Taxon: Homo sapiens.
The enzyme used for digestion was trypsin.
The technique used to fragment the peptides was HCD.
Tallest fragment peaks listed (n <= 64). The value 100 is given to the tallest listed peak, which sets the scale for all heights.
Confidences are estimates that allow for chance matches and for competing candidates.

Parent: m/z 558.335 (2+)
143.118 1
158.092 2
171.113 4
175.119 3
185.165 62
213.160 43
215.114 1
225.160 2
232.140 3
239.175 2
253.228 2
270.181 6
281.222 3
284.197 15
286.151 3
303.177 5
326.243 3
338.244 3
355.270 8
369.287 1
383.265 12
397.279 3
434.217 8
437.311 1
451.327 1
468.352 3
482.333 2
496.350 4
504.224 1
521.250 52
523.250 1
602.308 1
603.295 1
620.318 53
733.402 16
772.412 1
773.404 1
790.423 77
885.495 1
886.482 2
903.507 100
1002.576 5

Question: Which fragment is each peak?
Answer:
175.119 y_1+
232.140 y_2+
303.177 y_3+
434.217 y_4+
521.250 y_5+
620.318 y_6+
733.402 y_7+
790.423 y_8+
903.507 y_9+
1002.576 y_10+
213.160 b_2+
326.243 b_3+
383.265 b_4+
496.350 b_5+
158.092 y_1-NH3+
215.114 y_2-NH3+
286.151 y_3-NH3+
504.224 y_5-NH3+
602.308 y_6-H2O+
603.295 y_6-NH3+
772.412 y_8-H2O+
773.404 y_8-NH3+
885.495 y_9-H2O+
886.482 y_9-NH3+
185.165 a_2+
355.270 a_4+
468.352 a_5+
143.118 LG-CO internal
171.113 LG internal
270.181 VLG internal
284.197 LGL internal

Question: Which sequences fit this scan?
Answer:
1. LVLGLVSMAGR 99%

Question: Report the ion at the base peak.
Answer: Ion y_9+ is the peak at m/z 903.507: the last 9 residues (LGLVSMAGR), charge 1+.